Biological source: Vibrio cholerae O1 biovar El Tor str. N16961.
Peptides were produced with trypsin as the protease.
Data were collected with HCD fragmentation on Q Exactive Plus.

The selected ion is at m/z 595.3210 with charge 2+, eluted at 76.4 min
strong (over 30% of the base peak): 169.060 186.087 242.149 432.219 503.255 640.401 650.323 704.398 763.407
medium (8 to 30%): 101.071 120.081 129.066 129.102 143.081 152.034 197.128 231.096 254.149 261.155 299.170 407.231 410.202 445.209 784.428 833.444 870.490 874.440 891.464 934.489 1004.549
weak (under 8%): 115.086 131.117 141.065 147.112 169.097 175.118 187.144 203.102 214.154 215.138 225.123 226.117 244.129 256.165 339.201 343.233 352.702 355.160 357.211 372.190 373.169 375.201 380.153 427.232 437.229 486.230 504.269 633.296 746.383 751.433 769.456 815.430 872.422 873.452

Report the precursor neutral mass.
Subtract 1.00728 from the m/z and multiply the result by 2: 1188.627 Da.

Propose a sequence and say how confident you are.
GQLQIFAGNNK, 99%

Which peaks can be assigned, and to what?
147.11 y1; 261.16 y2; 375.20 y3; 432.22 y4; 503.26 y5; 650.32 y6; 763.41 y7; 891.46 y8; 1004.55 y9; 186.09 b2; 299.17 b3; 427.23 b4; 129.10 y1-18; 244.13 y2-17; 486.23 y5-17; 633.30 y6-17; 746.38 y7-17; 874.44 y8-17; 169.06 b2-17; 410.20 b4-17; 129.07 internal AG; 214.15 internal QL-28; 242.15 internal QL; 101.07 Q immonium; 120.08 F immonium

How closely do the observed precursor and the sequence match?
The m/z should be 595.3198 in theory, so the error is +2.0 ppm.